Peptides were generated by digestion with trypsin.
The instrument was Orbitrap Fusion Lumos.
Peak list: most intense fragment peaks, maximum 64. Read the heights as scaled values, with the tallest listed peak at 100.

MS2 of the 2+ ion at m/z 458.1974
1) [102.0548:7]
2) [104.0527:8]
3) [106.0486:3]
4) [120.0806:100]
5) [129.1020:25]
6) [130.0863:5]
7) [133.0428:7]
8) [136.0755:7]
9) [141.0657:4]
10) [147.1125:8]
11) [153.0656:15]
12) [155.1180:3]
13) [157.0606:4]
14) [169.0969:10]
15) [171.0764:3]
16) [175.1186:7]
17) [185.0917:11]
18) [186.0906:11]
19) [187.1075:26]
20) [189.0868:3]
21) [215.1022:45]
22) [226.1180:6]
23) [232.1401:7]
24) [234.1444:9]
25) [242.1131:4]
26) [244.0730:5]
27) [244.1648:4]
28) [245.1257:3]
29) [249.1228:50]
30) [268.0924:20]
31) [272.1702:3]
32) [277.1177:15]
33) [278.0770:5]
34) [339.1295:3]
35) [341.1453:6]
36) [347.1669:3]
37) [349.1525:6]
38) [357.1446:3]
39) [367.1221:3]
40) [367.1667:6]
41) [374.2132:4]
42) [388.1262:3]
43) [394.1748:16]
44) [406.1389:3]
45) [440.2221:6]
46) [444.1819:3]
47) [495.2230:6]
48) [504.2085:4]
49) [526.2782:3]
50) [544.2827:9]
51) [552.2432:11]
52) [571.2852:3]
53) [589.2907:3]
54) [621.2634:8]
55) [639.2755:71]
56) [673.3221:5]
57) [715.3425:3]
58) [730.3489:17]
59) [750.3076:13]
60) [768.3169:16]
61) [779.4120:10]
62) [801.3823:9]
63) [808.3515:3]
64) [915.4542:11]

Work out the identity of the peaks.
102.0548 is imm E, 120.0806 is imm F, 129.1020 is y1-H2O, 130.0863 is y1-NH3, 133.0428 is imm C(cam), 147.1125 is y1, 234.1444 is y2, 249.1228 is a2, 277.1177 is b2, 394.1748 is y3, 406.1389 is internal SGTC(+57.02), 495.2230 is y4, 504.2085 is b5-H2O, 552.2432 is y5, 621.2634 is y6-H2O, 639.2755 is y6, 750.3076 is y7-H2O, 768.3169 is y7

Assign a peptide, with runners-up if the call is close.
FESGTC(+57.02)SK [99%]